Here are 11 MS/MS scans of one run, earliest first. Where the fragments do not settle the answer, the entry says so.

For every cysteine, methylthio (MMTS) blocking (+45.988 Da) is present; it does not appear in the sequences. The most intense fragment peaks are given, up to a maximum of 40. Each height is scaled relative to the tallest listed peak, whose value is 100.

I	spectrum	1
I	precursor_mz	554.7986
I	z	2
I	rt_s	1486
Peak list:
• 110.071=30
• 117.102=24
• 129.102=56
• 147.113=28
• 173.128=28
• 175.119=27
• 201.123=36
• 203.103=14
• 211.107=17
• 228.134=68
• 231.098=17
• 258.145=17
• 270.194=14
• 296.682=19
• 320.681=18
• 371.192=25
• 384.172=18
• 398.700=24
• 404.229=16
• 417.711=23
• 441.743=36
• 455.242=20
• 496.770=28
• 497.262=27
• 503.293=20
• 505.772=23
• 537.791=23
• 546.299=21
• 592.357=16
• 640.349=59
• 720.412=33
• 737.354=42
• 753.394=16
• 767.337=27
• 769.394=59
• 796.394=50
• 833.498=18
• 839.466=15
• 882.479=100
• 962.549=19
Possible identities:
1. IGNALQEAHR, uncertain
Neutral mass: 1107.583 Da
Peak assignments:
imm. H	110.071
y_1	175.119
y_6	753.394
Probably mixed in: RLPPQQIEK (2+), giving y_1 147.113, b_2 270.194, b_5 592.357, b_6 720.412, b_7 833.498, y_7 839.466

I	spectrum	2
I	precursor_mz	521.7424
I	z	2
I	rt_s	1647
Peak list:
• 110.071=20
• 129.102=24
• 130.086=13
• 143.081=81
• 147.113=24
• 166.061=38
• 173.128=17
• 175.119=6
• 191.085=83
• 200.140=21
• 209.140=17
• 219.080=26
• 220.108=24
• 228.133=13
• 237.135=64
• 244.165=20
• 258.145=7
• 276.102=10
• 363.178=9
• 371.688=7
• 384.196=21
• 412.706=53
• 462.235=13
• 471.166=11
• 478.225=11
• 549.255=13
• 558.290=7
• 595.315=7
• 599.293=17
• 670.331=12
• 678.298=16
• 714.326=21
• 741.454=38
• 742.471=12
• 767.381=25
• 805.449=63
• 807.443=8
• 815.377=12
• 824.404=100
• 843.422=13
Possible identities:
1. SMGPAHWEK, secure
Modified residues: none
Theoretical neutral mass: 1041.4702 Da
Share of listed intensity explained: 47%
Backbone bonds with an ion: 7 of 8
Neutral mass: 1041.470 Da
Peak assignments:
imm. H	110.071
y_1-H2O	129.102
y_1-NH3	130.086
y_1	147.113
a_2	191.085
b_2	219.080
y_2-H2O	258.145
b_3	276.102
int(GPAH)	363.178
y_6^2+	384.196
y_7^2+	412.706
y_3	462.235
y_8^2+	478.225
y_4	599.293
y_5	670.331
y_6	767.381
y_7	824.404

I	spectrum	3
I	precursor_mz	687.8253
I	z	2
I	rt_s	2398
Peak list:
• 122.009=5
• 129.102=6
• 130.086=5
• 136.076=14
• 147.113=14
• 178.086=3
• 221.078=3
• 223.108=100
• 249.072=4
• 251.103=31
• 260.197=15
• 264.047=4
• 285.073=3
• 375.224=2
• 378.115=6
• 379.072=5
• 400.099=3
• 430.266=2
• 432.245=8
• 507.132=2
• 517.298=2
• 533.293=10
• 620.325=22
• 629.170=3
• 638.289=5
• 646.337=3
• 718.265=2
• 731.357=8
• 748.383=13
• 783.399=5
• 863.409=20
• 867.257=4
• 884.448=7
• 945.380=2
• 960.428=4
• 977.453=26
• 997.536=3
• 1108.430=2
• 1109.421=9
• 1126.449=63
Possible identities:
1. VCEITHESPSVK, probable
Modified residues: only the fixed ones
Theoretical neutral mass: 1373.6319 Da
Share of listed intensity explained: 15%
Backbone bonds with an ion: 9 of 11
Neutral mass: 1373.636 Da
Peak assignments:
y_1-H2O	129.102
y_1-NH3	130.086
y_1	147.113
a_2	221.078
b_2	249.072
b_3	378.115
y_4	430.266
y_5	517.298
y_11^2+	638.289
y_6	646.337
y_7	783.399
y_8	884.448
b_8	945.380
y_9	997.536
Probably mixed in: SYCNDQSTGDIK (2+), giving b_2 251.103, y_2 260.197, y_3 375.224, b_3 400.099, y_4 432.245, y_5 533.293, y_6 620.325, b_5 629.170, y_7 748.383, y_8 863.409, y_9 977.453, y_10 1126.449

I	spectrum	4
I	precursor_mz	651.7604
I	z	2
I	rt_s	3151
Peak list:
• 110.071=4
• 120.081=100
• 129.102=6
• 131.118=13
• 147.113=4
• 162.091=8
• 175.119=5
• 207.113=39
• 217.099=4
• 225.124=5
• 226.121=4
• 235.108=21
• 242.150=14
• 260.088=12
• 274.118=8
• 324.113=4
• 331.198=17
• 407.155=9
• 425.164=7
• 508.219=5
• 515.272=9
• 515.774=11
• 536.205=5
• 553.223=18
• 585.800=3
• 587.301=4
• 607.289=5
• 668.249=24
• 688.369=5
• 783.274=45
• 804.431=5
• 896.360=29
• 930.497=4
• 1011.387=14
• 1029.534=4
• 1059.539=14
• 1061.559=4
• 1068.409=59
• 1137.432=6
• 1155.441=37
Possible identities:
1. FSGDLDDQTCR, secure
Modified residues: only the fixed ones
Theoretical neutral mass: 1301.5016 Da
Share of listed intensity explained: 74%
Backbone bonds with an ion: 10 of 10
Neutral mass: 1301.506 Da
Peak assignments:
imm. F	120.081
y_1	175.119
a_2	207.113
b_2-H2O	217.099
b_2	235.108
int(SGD)	260.088
b_3-H2O	274.118
y_2	324.113
b_4	407.155
y_3	425.164
y_4	553.223
y_5	668.249
y_6	783.274
y_7	896.360
y_8	1011.387
y_9	1068.409
y_10-H2O	1137.432
y_10	1155.441

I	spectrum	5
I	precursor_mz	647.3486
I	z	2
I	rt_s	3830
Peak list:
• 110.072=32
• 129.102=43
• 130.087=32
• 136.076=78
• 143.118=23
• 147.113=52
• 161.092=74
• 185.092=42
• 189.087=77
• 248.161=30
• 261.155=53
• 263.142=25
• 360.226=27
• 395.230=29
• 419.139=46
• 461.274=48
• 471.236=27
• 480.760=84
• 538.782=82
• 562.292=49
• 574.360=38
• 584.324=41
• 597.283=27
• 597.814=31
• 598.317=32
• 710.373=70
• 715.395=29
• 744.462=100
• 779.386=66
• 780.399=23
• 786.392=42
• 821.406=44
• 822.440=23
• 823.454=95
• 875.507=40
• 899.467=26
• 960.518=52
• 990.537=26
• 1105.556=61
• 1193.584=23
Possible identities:
1. VAYHLLSDFTK, secure
Modified residues: none
Theoretical neutral mass: 1292.6765 Da
Share of listed intensity explained: 50%
Backbone bonds with an ion: 9 of 10
Neutral mass: 1292.683 Da
Peak assignments:
imm. H	110.072
y_1-H2O	129.102
y_1-NH3	130.087
imm. Y	136.076
a_2	143.118
y_1	147.113
y_2	248.161
y_3	395.230
b_4	471.236
y_8^2+	480.760
y_9^2+	562.292
b_5	584.324
y_5	597.283
y_10^2+	597.814
y_10^2+ isotope	598.317
y_6	710.373
y_7	823.454
b_8	899.467
y_8	960.518
y_9-H2O	1105.556

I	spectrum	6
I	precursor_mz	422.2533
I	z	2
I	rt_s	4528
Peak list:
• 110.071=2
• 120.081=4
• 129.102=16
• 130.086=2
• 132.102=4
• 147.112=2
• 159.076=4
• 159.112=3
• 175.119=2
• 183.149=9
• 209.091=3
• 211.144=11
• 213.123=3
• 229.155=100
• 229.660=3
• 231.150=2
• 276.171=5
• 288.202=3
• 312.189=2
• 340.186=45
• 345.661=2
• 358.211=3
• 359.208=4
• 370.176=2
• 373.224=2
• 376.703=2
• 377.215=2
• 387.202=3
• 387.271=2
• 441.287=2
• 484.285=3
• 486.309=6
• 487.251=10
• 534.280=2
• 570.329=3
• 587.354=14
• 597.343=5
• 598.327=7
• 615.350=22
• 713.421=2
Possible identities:
1. KQTKPNK, uncertain
2. TKQKNPK, uncertain
The evidence is split between these peptides.
Neutral mass: 842.492 Da
Peak assignments (top candidate):
y_1-H2O	129.102
y_1-NH3	130.086
y_1	147.112
b_3	358.211
b_4	486.309
y_5-NH3	570.329
y_5	587.354

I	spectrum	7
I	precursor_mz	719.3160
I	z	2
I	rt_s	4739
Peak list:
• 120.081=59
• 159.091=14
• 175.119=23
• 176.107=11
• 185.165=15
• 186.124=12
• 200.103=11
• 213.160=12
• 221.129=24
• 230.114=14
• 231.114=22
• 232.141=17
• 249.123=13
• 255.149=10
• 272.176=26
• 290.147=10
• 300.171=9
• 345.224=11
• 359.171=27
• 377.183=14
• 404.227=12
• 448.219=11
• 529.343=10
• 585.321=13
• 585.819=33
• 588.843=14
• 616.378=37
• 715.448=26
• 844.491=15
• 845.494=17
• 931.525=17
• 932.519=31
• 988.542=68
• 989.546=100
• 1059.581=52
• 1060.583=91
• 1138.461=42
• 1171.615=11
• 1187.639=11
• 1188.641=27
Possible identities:
1. WLCNDQIDAGTR, probable
Modified residues: only the fixed ones
Theoretical neutral mass: 1436.6177 Da
Share of listed intensity explained: 13%
Backbone bonds with an ion: 3 of 11
Neutral mass: 1436.617 Da
Peak assignments:
imm. W	159.091
y_1	175.119
a_2	272.176
b_2	300.171
y_4	404.227
y_10	1138.461

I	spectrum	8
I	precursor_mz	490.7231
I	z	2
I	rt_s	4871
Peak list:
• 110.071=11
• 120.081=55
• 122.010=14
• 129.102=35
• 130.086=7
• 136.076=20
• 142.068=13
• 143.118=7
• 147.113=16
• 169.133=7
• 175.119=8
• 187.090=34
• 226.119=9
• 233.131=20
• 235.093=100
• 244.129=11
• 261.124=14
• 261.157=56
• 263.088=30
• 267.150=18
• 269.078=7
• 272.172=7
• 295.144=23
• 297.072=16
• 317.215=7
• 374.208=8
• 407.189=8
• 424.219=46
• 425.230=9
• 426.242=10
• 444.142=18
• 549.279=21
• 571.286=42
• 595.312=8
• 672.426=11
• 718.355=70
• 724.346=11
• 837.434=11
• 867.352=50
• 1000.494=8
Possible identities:
1. LCFFYNK, secure
Modified residues: only the fixed ones
Theoretical neutral mass: 979.4296 Da
Share of listed intensity explained: 72%
Backbone bonds with an ion: 6 of 6
Neutral mass: 979.432 Da
Peak assignments:
imm. F	120.081
y_1-H2O	129.102
y_1-NH3	130.086
imm. Y	136.076
y_1	147.113
a_2	235.093
y_2-NH3	244.129
y_2	261.157
b_2	263.088
int(FF-CO)	267.150
int(CF-CO)	269.078
int(FF)	295.144
int(CF)	297.072
y_3-NH3	407.189
y_3	424.219
int(CFF)	444.142
y_4	571.286
y_5	718.355
y_6	867.352
Probably mixed in: M[+15.9949]LIPYIEHWPR (3+), giving y_1 175.119, b_2 261.124, y_2 272.172, b_3 374.208, y_4 595.312, y_6 837.434, y_7 1000.494

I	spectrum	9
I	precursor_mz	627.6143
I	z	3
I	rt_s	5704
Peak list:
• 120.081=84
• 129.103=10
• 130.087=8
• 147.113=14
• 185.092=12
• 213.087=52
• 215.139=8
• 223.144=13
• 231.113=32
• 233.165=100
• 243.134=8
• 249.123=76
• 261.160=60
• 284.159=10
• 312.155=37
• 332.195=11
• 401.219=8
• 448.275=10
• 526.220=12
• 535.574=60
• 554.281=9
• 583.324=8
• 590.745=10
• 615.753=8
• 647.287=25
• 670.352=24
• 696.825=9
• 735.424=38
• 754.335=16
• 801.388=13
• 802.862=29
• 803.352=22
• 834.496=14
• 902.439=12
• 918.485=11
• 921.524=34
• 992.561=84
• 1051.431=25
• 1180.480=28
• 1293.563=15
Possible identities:
1. EFPDVLECTMSHAVEK, secure
Modified residues: only the fixed ones
Theoretical neutral mass: 1879.8154 Da
Share of listed intensity explained: 59%
Backbone bonds with an ion: 12 of 15
Neutral mass: 1879.821 Da
Peak assignments:
imm. F	120.081
y_1-H2O	129.103
y_1-NH3	130.087
y_1	147.113
int(PD-CO)	185.092
int(PD)	213.087
int(LE-CO)	215.139
int(LE)	243.134
a_2	249.123
int(PDV)	312.155
y_9^2+	526.220
y_14^3+	535.574
int(PDVLE)	554.281
y_5	583.324
y_10^2+	590.745
y_11^2+	647.287
y_6	670.352
y_12^2+	696.825
y_13^2+	754.335
y_7	801.388
y_14^2+	802.862
b_14^2+	803.352
y_8	902.439
y_9	1051.431
y_10	1180.480
y_11	1293.563
Probably mixed in: FLASVSTVLTSK (2+), giving b_2 261.160, b_3 332.195, y_4 448.275, y_7 735.424, y_8 834.496, y_9 921.524, y_10 992.561

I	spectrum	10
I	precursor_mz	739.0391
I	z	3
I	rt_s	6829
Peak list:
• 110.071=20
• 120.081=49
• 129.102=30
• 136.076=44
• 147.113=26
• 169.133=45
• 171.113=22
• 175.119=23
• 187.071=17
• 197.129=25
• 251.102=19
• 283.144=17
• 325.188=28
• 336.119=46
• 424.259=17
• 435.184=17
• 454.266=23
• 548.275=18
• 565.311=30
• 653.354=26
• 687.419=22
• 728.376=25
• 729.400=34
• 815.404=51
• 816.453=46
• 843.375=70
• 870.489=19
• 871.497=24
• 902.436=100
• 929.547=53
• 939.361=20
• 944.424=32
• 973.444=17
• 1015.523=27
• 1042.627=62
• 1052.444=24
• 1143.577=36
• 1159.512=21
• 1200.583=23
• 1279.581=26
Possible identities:
1. LGSPVPSCSVVGAISSYYVQR, secure
Modified residues: only the fixed ones
Theoretical neutral mass: 2214.0813 Da
Share of listed intensity explained: 35%
Backbone bonds with an ion: 10 of 20
Neutral mass: 2214.095 Da
Peak assignments:
imm. Y	136.076
b_2	171.113
y_1	175.119
b_5	454.266
y_4-NH3	548.275
y_4	565.311
y_5	728.376
y_6	815.404
y_7	902.436
b_10	973.444
y_8	1015.523
y_10	1143.577
b_13	1200.583

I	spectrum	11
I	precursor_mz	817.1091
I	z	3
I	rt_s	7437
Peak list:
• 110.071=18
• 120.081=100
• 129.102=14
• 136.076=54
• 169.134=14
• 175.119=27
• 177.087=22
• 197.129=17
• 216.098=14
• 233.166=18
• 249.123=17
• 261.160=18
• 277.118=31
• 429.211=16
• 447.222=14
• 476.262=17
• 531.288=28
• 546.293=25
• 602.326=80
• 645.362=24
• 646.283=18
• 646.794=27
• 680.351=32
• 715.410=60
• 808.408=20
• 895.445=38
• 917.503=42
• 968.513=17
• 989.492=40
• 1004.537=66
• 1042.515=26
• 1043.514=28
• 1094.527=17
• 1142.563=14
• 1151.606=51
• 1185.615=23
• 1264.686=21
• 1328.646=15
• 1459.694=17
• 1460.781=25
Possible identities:
1. EFIGVVSQEPVLFSTTIAENIR, secure
Modified residues: none
Theoretical neutral mass: 2448.2900 Da
Share of listed intensity explained: 64%
Backbone bonds with an ion: 13 of 21
Neutral mass: 2448.305 Da
Peak assignments:
imm. F	120.081
int(PV-CO)	169.134
y_1	175.119
int(PV)	197.129
int(SQ)	216.098
int(FI-CO)	233.166
a_2	249.123
int(FI)	261.160
b_2	277.118
b_4-H2O	429.211
b_4	447.222
y_4	531.288
b_5	546.293
y_5	602.326
b_6	645.362
y_6	715.410
y_8	917.503
b_9	989.492
y_9	1004.537
y_10	1151.606
b_11	1185.615
y_11	1264.686

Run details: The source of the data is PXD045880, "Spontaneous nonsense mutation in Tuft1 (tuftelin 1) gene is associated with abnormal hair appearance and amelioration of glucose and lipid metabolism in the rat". Material from Rattus norvegicus was analysed. Recorded for this sample: strain: BXH6 recombinant inbred; material: liver; genotype: wild type. Enzymatic digestion was performed using trypsin. Fragmentation: HCD; instrument: Orbitrap Exploris 480.